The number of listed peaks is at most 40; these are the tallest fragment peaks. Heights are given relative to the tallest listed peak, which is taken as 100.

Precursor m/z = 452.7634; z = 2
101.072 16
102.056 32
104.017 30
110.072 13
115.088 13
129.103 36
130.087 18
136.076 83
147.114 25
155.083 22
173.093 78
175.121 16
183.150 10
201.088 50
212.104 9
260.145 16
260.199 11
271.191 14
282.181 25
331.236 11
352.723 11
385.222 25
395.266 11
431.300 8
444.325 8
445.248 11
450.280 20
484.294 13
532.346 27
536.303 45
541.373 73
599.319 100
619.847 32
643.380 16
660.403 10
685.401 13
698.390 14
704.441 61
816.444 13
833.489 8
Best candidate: AEYPLAIK
Estimated confidence: 99%
Molecular formula: C43H69N9O12
Bond coverage: 7 of 7
Source protein: NADH:ubiquinone reductase (H+-translocating) (DEACI_0615, A0A8S0WF70)
Protein's organism: Acididesulfobacillus acetoxydans
Measured neutral mass: 903.512 Da
Order not shown by the fragments: none
Identified fragments: 147.114 (y1 +K) | 260.199 (y2 +I) | 331.236 (y3 +A) | 444.325 (y4 +L) | 541.373 (y5 +P) | 271.191 (y5^2) | 704.441 (y6 +Y) | 352.723 (y6^2) | 833.489 (y7 +E) | 201.088 (b2 +AE) | 129.103 (y1-H2O) | 130.087 (y1-NH3) | 173.093 (a2) | 282.181 (int. PLA) | 395.266 (int. PLAI) | 445.248 (int. YPLA) | 102.056 (imm E) | 136.076 (imm Y)
Probably mixed in: RIDVDVQTGKVK (3+), giving 385.222 (b3) | 431.300 (y4) | 484.294 (b4) | 532.346 (y5) | 599.319 (b5) | 698.390 (b6)

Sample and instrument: Species sampled: Acididesulfobacillus acetoxydans. Protein digestion was performed with trypsin. Peptides were fragmented with HCD and the spectra were recorded on Orbitrap Exploris 480.